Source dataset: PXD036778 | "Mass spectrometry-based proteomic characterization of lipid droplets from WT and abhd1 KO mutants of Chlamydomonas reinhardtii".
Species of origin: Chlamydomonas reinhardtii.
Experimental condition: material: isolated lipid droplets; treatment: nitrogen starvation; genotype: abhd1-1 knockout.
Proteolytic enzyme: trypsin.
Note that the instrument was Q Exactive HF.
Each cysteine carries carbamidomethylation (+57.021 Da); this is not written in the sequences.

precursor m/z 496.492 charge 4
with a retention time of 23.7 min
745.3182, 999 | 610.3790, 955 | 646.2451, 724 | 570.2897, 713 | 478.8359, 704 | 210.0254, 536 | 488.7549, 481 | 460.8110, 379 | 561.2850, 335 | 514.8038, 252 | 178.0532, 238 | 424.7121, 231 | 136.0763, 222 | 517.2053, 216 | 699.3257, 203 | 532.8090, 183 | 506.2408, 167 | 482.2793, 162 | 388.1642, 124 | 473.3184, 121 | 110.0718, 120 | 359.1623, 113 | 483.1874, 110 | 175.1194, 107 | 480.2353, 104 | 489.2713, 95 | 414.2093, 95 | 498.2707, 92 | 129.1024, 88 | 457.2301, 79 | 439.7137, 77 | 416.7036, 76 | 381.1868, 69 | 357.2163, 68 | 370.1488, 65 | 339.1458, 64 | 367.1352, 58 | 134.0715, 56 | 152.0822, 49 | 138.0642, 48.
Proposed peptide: YSHEEVVYGDGHHGLRK [0.99]
PTMs: none; Share of listed intensity explained: 58%; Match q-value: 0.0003; Source protein: Uncharacterized protein (CHLRE_07g349350v5, A8IU42); Location: 32-48; Observed mass: 1981.939 Da; Residues the ladder does not order: Y1-H3, G9-H12, G14-K17
Interpreted peaks: 473.3184 y4, 610.3790 y5, 488.7549 y9^2+, 570.2897 y10^2+, 388.1642 b3, 517.2053 b4, 646.2451 b5, 745.3182 b6, 129.1024 y1-18, 480.2353 y9-17^2+, 561.2850 y10-18^2+, 370.1488 b3-18, 367.1352 int GDGH, 457.2301 int EEVV, 483.1874 int SHEE, 110.0718 imm H, 136.0763 imm Y